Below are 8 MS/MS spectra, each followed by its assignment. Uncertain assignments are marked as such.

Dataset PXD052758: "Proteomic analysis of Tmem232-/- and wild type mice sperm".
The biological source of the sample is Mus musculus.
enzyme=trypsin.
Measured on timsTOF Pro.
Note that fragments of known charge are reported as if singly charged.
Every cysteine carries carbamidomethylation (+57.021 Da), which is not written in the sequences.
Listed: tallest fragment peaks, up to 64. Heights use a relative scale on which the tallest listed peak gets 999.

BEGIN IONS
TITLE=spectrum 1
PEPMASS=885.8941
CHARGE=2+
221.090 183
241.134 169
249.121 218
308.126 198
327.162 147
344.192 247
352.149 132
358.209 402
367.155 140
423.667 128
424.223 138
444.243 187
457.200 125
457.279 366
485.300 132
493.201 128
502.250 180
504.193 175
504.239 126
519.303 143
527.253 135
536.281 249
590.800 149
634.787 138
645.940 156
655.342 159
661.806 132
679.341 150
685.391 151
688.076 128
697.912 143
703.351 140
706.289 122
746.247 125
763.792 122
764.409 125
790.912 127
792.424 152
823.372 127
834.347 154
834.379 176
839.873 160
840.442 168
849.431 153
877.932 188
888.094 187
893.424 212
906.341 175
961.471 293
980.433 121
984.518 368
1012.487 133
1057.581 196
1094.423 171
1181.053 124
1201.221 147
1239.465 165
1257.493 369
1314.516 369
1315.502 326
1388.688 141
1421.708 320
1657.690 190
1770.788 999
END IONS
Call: LPFVGYSYCCMAFR
Conf.: 0.90
Modifications: only the fixed ones
Formula: C81H115N19O20S3
Monoisotopic mass: 1769.7728 Da
Share of listed intensity explained: 27%
Backbone bonds with an ion: 6 of 13
What each peak is: {"b_3": 358.209, "b_4": 457.279, "y_7²⁺": 504.193, "b_7": 764.409, "y_8": 1094.423, "y_9-H2O": 1239.465, "y_9": 1257.493, "y_10": 1314.516, "y_13": 1657.690, "p": 1770.788}

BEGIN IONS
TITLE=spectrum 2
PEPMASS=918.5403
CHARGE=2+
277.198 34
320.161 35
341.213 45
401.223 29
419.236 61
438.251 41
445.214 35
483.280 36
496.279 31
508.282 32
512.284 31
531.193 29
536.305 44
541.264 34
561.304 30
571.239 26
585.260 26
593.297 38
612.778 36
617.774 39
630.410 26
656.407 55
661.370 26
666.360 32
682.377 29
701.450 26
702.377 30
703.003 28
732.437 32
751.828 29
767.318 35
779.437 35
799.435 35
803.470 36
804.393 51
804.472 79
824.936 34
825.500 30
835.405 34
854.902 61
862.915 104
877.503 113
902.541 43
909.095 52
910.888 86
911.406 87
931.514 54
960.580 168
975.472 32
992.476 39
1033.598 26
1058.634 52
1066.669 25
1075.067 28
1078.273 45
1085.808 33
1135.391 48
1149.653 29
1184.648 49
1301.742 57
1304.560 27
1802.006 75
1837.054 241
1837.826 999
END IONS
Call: HVTVVELVGVFPTLIGR
Conf.: 0.90
Modifications: none
Formula: C86H142N22O22
Monoisotopic mass: 1835.0669 Da
Share of listed intensity explained: 10%
Backbone bonds with an ion: 5 of 16
What each peak is: {"b_4-H2O": 419.236, "y_6": 656.407, "y_7": 803.470, "b_8": 877.503, "y_8": 902.541, "b_10": 1033.598, "y_10": 1058.634}

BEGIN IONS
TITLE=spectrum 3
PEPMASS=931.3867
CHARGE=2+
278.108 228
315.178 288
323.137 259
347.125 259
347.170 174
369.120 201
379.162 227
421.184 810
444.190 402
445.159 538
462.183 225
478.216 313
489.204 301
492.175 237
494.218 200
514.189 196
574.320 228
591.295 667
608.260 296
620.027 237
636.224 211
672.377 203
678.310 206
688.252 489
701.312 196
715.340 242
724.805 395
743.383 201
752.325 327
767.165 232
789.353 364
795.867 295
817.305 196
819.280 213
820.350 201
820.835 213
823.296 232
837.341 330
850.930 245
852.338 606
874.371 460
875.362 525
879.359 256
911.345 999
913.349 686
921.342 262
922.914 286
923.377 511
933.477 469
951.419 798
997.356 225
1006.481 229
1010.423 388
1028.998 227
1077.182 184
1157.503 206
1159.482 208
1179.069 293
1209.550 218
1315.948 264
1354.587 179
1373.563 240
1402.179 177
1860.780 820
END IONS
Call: NPNYTDFVCCAVCNK
Conf.: 0.99
Modifications: only the fixed ones
Formula: C77H116N22O26S3
Monoisotopic mass: 1860.7593 Da
Share of listed intensity explained: 29%
Backbone bonds with an ion: 7 of 14
What each peak is: {"int(NYT)": 379.162, "y_3": 421.184, "b_4": 489.204, "y_5": 591.295, "b_6-NH3": 688.252, "b_7": 852.338, "y_14²⁺": 874.371, "y_7": 911.345, "b_8": 951.419, "y_8": 1010.423, "y_9": 1157.503, "y_11": 1373.563}

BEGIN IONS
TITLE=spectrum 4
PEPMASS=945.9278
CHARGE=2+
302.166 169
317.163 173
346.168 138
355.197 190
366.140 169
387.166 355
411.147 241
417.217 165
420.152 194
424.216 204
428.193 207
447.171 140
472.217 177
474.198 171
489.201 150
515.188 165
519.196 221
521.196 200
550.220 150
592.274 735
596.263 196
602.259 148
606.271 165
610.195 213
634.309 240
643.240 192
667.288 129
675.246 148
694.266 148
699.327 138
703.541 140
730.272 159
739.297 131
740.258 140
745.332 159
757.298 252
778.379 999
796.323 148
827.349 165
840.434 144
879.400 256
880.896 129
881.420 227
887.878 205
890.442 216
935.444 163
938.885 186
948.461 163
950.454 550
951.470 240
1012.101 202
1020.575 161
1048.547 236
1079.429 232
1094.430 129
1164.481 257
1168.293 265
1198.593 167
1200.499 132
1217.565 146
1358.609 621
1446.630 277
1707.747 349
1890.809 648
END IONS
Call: LACTSCTFATSVGDAMAK
Conf.: 0.90
Modifications: only the fixed ones
Formula: C77H127N21O28S3
Monoisotopic mass: 1889.8322 Da
Share of listed intensity explained: 27%
Backbone bonds with an ion: 6 of 17
What each peak is: {"a_3": 317.163, "int(ACTS)": 420.152, "b_4-H2O": 428.193, "y_6": 592.274, "b_6-H2O": 675.246, "y_8": 778.379, "y_10": 950.454, "y_12": 1198.593, "b_11": 1200.499, "y_13": 1358.609}

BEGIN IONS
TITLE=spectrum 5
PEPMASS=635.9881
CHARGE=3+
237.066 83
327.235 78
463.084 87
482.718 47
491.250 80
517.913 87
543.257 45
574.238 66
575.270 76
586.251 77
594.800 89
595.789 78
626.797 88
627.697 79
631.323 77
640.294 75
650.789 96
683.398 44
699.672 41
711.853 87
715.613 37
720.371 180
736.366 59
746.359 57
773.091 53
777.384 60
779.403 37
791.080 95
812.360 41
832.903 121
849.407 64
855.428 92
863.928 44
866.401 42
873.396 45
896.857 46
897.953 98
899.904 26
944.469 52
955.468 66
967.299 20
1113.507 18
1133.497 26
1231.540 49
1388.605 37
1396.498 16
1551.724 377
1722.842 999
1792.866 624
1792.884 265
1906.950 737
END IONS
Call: LAGIEERCKEMAELTR
Conf.: 0.90
Modifications: only the fixed ones
Formula: C78H136N24O27S2
Monoisotopic mass: 1904.9448 Da
Share of listed intensity explained: 24%
Backbone bonds with an ion: 6 of 15
What each peak is: {"y_11²⁺": 711.853, "y_6": 720.371, "y_13²⁺": 832.903, "y_7": 849.407, "y_12": 1551.724, "y_15": 1792.866}

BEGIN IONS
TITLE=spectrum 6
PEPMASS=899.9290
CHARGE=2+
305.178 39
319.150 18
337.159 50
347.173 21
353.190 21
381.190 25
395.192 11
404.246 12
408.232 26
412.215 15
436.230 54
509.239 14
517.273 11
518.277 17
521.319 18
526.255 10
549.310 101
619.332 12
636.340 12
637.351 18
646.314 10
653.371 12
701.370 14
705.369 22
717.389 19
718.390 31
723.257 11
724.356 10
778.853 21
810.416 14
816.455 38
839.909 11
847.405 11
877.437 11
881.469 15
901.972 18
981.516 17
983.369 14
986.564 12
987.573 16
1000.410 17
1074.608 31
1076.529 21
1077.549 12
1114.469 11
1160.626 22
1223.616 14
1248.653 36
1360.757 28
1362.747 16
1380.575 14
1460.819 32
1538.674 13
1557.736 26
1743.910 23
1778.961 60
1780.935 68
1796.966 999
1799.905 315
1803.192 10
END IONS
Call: GSVHQNFDDFTFVTGK
Conf.: 0.90
Modifications: none
Formula: C81H115N21O26
Monoisotopic mass: 1797.8322 Da
Share of listed intensity explained: 6%
Backbone bonds with an ion: 5 of 15
What each peak is: {"y_3": 305.178, "a_4": 353.190, "b_4": 381.190, "y_4": 404.246, "b_5": 509.239, "b_9-NH3": 983.369, "b_9": 1000.410, "y_13-NH3": 1538.674}

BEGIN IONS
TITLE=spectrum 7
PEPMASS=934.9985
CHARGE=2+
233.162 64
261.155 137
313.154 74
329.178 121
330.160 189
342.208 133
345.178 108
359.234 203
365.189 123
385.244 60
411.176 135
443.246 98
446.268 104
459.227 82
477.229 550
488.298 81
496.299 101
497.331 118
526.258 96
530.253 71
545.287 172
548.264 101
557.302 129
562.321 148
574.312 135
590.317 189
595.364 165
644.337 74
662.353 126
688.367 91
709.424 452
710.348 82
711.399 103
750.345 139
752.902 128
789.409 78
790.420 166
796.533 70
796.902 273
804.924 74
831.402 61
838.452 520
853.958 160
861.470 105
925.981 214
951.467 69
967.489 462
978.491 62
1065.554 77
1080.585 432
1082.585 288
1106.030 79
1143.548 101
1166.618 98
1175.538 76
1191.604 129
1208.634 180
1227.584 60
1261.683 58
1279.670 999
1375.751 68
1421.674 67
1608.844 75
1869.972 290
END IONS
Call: FLSELAQLEENVHLAR
Conf.: 0.99
Modifications: none
Formula: C83H133N23O26
Monoisotopic mass: 1867.9792 Da
Share of listed intensity explained: 59%
Backbone bonds with an ion: 12 of 15
What each peak is: {"a_2": 233.162, "b_2": 261.155, "y_3-NH3": 342.208, "y_3": 359.234, "int(LSEL)": 443.246, "b_4-H2O": 459.227, "b_4": 477.229, "y_4": 496.299, "a_5": 562.321, "b_5": 590.317, "y_5": 595.364, "y_12-NH3²⁺": 688.367, "y_6": 709.424, "y_13-NH3²⁺": 752.902, "b_7": 789.409, "y_14²⁺": 804.924, "y_7": 838.452, "y_15²⁺": 861.470, "p-H2O²⁺": 925.981, "y_8": 967.489, "y_9": 1080.585, "b_10-NH3": 1143.548, "y_10-NH3": 1191.604, "y_10": 1208.634, "y_11-H2O": 1261.683, "y_11": 1279.670, "y_12-NH3": 1375.751, "y_14": 1608.844}

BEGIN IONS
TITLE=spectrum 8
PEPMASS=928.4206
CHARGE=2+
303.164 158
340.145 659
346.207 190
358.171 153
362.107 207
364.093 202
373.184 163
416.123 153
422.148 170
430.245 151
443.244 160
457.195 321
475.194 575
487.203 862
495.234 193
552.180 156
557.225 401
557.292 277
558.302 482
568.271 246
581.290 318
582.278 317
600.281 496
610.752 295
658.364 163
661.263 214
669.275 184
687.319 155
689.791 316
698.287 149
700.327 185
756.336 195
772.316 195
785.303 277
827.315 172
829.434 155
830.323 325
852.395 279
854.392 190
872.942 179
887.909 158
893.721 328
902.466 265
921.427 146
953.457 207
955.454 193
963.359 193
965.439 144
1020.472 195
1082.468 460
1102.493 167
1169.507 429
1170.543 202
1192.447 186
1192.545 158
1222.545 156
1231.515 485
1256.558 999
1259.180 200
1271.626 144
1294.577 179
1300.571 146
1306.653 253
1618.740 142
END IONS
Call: EIDELSSETDLM[Oxidation]MAQK
Conf.: 0.50
Competing matches: EIDELSSETDLMM[Oxidation]AQK (confidence 0.35)
Same sequence; the site is what is uncertain.
What each peak is, taking the likeliest candidate: {"b_3-H2O": 340.145, "y_3": 346.207, "b_4": 487.203, "b_5-H2O": 582.278, "b_5": 600.281, "b_6": 687.319, "b_7-H2O": 756.336, "y_7": 852.395, "y_8": 953.457, "y_9": 1082.468, "y_10": 1169.507, "y_11-CH4SO": 1192.545, "y_11": 1256.558}